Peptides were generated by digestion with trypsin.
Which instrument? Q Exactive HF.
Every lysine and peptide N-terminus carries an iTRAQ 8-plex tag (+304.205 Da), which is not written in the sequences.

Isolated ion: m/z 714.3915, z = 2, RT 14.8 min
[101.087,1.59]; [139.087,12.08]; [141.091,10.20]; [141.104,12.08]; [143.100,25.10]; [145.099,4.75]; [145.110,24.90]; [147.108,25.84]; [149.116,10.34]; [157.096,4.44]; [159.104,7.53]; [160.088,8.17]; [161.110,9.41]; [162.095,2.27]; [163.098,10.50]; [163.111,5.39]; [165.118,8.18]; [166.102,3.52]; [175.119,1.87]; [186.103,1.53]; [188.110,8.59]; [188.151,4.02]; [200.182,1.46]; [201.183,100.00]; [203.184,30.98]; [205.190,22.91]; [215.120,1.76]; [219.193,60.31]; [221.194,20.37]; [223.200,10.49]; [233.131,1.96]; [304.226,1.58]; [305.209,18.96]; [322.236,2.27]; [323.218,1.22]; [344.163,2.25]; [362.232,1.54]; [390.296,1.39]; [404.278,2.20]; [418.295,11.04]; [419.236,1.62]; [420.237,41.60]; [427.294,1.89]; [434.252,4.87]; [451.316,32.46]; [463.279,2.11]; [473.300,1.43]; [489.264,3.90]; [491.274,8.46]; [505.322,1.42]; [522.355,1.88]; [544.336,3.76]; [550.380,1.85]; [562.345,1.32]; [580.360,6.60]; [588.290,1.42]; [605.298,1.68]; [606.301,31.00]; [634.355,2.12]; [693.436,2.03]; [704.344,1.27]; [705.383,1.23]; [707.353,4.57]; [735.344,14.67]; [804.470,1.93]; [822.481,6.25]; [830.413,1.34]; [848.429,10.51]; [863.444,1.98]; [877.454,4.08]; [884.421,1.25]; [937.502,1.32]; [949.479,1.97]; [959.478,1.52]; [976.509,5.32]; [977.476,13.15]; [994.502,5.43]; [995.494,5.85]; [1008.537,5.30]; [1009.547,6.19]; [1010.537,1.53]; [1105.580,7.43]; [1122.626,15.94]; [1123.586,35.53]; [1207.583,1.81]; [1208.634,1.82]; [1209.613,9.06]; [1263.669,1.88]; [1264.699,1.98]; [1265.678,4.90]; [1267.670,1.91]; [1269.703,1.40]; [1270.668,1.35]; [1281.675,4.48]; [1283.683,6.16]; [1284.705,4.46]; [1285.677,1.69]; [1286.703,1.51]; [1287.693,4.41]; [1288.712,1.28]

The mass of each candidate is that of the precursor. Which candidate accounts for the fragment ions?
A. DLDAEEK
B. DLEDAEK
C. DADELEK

(C)
Matches (b and y ions) = 6 for A, 6 for B and 12 for C.

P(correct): 0.99
Fragment matches:
305.209 → intact tag
420.237 → b1
451.316 → y1
463.279 → a2
491.274 → b2
562.345 → y2-18
580.360 → y2
588.290 → b3-18
606.301 → b3
693.436 → y3
705.383 → precursor-18^2
735.344 → b4
804.470 → y4-18
822.481 → y4
830.413 → b5-18
848.429 → b5
937.502 → y5
949.479 → a6
977.476 → b6
1008.537 → y6
1009.547 → y6 13C